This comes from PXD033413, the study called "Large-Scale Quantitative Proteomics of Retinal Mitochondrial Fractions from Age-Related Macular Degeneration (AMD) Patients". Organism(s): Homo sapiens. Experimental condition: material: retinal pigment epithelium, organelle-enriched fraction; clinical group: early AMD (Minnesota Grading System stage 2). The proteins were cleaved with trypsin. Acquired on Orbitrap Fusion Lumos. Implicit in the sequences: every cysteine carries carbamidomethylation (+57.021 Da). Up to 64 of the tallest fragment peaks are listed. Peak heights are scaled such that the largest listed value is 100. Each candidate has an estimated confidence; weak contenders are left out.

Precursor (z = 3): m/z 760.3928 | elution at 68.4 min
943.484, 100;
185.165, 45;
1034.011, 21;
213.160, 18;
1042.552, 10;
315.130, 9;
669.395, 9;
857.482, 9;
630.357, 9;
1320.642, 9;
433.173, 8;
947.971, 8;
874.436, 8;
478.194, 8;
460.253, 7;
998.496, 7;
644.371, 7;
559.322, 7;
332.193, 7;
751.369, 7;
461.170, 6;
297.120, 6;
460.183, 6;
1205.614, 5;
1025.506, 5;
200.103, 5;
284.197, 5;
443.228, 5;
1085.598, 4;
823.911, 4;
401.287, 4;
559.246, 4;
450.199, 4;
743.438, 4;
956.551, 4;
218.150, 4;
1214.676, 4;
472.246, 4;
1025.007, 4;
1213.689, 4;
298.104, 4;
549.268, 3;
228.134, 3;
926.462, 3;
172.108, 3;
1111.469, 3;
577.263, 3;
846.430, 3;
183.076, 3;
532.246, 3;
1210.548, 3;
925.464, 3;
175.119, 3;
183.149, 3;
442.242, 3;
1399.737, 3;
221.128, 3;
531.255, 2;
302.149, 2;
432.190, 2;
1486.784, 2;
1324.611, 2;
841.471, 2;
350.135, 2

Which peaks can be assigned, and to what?
218.150 -> y(2) +AK; 332.193 -> y(3) +N; 460.253 -> y(4) +Q; 559.322 -> y(5) +V; 630.357 -> y(6) +A; 743.438 -> y(7) +L; 857.482 -> y(8) +N; 956.551 -> y(9) +V; 1085.598 -> y(10) +E; 1213.689 -> y(11) +K; 1486.784 -> y(14) +SGE; 823.911 -> y(15)(2+) +C; 874.436 -> y(16)(2+) +T; 947.971 -> y(17)(2+) +F; 998.496 -> y(18)(2+) +T; 1034.011 -> y(19)(2+) +A; 213.160 -> b(2) +VI; 284.197 -> b(3) +A; 442.242 -> y(4)-H2O; 443.228 -> y(4)-NH3; 1025.007 -> y(19)-H2O(2+); 1025.506 -> y(19)-NH3(2+); 185.165 -> a(2); 228.134 -> internal NL

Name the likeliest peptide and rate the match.
1. VIATFTCSGEKEVNLAVQNAK: firm, 99%
Likely also present: QADYVPSDQDLLR, 2+, precursor 760.37. Ions: 175.119 -> y(1); 200.103 -> b(2); 315.130 -> b(3); 401.287 -> y(3); 478.194 -> b(4); 577.263 -> b(5); 644.371 -> y(5); 846.430 -> y(7); 943.484 -> y(8); 1042.552 -> y(9); 1205.614 -> y(10); 1320.642 -> y(11)